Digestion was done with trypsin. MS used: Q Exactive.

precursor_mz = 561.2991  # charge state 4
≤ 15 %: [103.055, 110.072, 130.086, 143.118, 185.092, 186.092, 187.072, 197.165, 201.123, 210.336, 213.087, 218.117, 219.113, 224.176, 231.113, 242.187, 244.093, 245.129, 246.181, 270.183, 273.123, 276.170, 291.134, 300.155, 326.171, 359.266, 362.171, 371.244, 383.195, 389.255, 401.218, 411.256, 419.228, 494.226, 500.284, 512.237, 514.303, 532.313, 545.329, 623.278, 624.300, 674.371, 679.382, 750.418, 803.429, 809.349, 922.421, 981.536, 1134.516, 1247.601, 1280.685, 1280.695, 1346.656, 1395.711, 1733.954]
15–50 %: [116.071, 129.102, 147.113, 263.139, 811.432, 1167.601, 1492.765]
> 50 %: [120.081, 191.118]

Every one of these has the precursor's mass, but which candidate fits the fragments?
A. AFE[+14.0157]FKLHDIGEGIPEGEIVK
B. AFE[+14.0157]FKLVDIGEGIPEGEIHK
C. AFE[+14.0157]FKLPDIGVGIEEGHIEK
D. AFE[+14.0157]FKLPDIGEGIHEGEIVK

AFE[+14.0157]FKLPDIGEGIHEGEIVK, candidate D. b and y ions that find a matching peak: 11 for A, 7 for B, 10 for C and 16 for D.

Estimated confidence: high, 90%
Fragment matches: 147.113 y1 +K | 246.181 y2 +V | 359.266 y3 +I | 545.329 y5 +GE | 674.371 y6 +E | 811.432 y7 +H | 981.536 y9 +GI | 1167.601 y11 +GE | 1280.685 y12 +I | 1395.711 y13 +D | 1492.765 y14 +P | 803.429 y15^2 +L | 1733.954 y16 +K | 219.113 b2 +AF | 362.171 b3 +E[+14.0157] | 750.418 b6 +FKL | 129.102 y1-H2O | 130.086 y1-NH3 | 191.118 a2 | 185.092 internal PD-CO | 187.072 internal GE | 213.087 internal PD | 242.187 internal KL | 244.093 internal GEG | 263.139 internal FE[+14.0157]-CO | 273.123 internal FE[+14.0157]-H2O | 276.170 internal FK | 291.134 internal FE[+14.0157] | 300.155 internal IGE | 326.171 internal LPD | 383.195 internal PDIG | 389.255 internal FKL | 401.218 internal E[+14.0157]FK-H2O | 419.228 internal E[+14.0157]FK | 512.237 internal PDIGE | 532.313 internal E[+14.0157]FKL | 110.072 H immonium | 120.081 F immonium